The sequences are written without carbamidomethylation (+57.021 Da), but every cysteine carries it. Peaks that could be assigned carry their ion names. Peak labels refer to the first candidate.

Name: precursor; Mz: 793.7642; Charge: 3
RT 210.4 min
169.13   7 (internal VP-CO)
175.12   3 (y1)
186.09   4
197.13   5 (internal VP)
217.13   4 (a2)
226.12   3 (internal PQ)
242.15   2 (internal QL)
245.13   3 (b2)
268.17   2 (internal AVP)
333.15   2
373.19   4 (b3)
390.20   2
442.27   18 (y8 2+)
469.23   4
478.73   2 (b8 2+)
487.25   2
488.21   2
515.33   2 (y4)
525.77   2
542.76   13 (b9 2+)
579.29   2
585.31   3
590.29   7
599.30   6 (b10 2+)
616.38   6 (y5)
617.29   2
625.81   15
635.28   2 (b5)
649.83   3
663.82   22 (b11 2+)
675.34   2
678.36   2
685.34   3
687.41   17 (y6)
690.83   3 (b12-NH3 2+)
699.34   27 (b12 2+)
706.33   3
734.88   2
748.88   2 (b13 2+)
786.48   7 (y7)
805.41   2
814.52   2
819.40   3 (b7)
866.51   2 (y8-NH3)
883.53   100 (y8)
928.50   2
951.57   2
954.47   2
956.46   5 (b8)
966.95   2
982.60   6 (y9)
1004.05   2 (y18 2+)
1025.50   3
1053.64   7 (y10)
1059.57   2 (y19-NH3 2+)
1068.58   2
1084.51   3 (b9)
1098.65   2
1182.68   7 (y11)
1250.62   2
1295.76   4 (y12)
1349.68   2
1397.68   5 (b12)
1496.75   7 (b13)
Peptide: FPQFDAIHQLEAVPVATVQLR (99%)
Modified residues: none; Precursor error: -1.6 ppm; Observed mass: 2378.271 Da

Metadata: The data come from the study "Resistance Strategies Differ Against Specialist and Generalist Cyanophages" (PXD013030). Conditions of this sample: organism: Synechococcus; treatment: uninfected. The peptides result from digestion with trypsin. Acquired on Q Exactive with HCD.